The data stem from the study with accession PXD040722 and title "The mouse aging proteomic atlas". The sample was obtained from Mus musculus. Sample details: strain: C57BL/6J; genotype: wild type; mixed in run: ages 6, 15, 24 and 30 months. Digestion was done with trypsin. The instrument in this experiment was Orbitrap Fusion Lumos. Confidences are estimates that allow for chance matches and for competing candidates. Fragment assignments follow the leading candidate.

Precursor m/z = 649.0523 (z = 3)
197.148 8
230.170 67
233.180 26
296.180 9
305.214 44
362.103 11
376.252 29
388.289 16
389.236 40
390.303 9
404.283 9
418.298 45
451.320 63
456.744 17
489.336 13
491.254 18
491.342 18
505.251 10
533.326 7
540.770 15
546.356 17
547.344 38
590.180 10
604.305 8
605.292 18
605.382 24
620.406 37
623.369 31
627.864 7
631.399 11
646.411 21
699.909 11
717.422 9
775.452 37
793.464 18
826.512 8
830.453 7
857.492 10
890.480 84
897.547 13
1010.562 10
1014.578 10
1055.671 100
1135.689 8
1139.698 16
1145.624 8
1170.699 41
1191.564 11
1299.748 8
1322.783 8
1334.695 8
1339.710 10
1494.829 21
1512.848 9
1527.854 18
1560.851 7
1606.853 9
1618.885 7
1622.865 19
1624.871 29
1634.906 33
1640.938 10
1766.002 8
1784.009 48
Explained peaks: 451.320 [y1] | 623.369 [y3] | 1055.671 [y4] | 1170.699 [y5] | 1299.748 [y6] | 699.909 [y7++] | 1527.854 [y8] | 418.298 [b1] | 547.344 [b2] | 646.411 [b3] | 775.452 [b4] | 890.480 [b5] | 1322.783 [b6] | 1494.829 [b8] | 390.303 [a1] | 305.214 [whole tag]
Likeliest peptide: [TMTpro]-LEVEN[Deamidated]K[TMTpro]GDK[TMTpro]
How sure: secure, 99%
Molecular formula: C67[13C]21H148N14[15N]6O27 | Calculated monoisotopic mass: 1944.1349 Da | Bond coverage: 7 of 8 | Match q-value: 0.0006 | Source protein: Myomesin-1 (Myom1, Q62234) | Observed mass: 1944.135 Da